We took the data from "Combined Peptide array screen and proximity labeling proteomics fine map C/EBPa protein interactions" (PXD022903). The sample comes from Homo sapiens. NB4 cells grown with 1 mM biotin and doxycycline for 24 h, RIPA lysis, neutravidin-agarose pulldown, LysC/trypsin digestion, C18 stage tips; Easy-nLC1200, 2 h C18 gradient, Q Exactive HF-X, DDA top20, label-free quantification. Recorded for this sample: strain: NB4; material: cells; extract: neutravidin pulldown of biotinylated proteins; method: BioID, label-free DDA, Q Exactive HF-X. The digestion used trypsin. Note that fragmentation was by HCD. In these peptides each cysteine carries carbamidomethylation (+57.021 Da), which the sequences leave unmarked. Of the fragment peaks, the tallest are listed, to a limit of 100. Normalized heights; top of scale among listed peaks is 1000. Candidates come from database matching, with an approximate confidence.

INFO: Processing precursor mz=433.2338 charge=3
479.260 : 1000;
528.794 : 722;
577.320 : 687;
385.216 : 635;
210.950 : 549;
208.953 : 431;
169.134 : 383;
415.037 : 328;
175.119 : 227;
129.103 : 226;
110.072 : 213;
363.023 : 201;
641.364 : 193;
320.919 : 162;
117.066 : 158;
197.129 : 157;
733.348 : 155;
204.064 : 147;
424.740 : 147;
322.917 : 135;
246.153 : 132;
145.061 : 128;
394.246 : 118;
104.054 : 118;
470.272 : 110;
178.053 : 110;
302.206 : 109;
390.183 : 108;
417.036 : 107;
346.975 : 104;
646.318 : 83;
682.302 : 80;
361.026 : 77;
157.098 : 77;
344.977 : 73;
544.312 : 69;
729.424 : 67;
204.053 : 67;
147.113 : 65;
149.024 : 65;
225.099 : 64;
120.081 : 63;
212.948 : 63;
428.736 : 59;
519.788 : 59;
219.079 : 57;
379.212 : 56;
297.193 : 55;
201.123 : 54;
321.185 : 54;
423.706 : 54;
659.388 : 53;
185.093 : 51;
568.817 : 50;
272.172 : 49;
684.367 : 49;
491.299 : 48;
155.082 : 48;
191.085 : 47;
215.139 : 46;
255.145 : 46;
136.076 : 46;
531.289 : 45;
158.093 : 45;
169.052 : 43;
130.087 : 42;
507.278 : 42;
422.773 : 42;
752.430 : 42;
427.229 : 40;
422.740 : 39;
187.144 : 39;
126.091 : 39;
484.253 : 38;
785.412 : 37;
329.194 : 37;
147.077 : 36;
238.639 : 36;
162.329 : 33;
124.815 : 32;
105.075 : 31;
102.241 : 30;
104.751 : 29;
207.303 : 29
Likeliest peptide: GSPVTTREPTPR (prob. 99%)
Calculated mass: 1296.6786 Da | Mass error: +0.7 ppm | Share of listed intensity explained: 38% | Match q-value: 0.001 | From protein: Nuclear receptor corepressor 2 (NCOR2, Q9Y618)
Fragment assignments: y8²⁺ at 479.26 | y9²⁺ at 528.79 | y10²⁺ at 577.32 | y10³⁺ at 385.22 | y1 at 175.12 | a2 at 117.07 | b2 at 145.06 | y4 at 470.27 | y7²⁺ at 428.74 | y9-H2O²⁺ at 519.79 | y2 at 272.17 | int. PVTTRE at 684.37 | y2-NH3 at 255.15 | y1-NH3 at 158.09 | precursor-H2O³⁺ at 427.23 | int. TREP at 484.25